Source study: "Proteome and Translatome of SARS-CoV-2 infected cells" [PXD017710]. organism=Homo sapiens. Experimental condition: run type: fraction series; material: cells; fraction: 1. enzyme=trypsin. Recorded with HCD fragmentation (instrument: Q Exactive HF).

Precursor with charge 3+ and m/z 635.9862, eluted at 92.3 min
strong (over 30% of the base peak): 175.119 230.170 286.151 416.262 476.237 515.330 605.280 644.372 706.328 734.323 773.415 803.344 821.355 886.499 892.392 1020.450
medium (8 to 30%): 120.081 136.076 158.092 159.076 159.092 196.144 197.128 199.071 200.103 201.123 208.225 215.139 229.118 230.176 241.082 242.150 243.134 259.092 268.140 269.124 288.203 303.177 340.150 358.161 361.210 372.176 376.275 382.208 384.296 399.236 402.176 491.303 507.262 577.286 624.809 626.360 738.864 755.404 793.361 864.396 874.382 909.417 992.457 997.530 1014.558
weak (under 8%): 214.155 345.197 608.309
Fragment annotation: 175.119 = y1 +R, 303.177 = y2 +Q, 416.262 = y3 +L, 515.330 = y4 +V, 644.372 = y5 +E, 773.415 = y6 +E, 886.499 = y7 +I, 1014.558 = y8 +Q, 361.210 = b1 +[TMT6plex]-M, 476.237 = b2 +D, 605.280 = b3 +E, 734.323 = b4 +E, 821.355 = b5 +S, 892.392 = b6 +A, 1020.450 = b7 +Q, 158.092 = y1-NH3, 286.151 = y2-NH3, 399.236 = y3-NH3, 626.360 = y5-H2O, 755.404 = y6-H2O, 997.530 = y8-NH3, 803.344 = b5-H2O, 874.382 = b6-H2O, 577.286 = a3, 706.328 = a4, 793.361 = a5, 864.396 = a6, 992.457 = a7, 159.076 = int(SA), 200.103 = int(AQ), 201.123 = int(EV-CO), 214.155 = int(QI-CO), 215.139 = int(IE-CO), 229.118 = int(EV), 241.082 = int(EE-H2O), 242.150 = int(QI), 243.134 = int(IE), 259.092 = int(EE), 340.150 = int(EEV-H2O), 358.161 = int(EEV), 372.176 = int(IEE), 230.170 = whole tag
Possible identities:
  [TMT6plex]-MDEESAQIEEVLQR | 0.99
Modifications: a TMT 6/10/11-plex tag on the N-terminus
Molecular formula: C76[13C]4H133N20[15N]O30S
Monoisotopic mass: 1904.9352 Da
Matched intensity: 81%
Species: Homo sapiens
Observed mass: 1904.937 Da
Order not shown by the fragments: none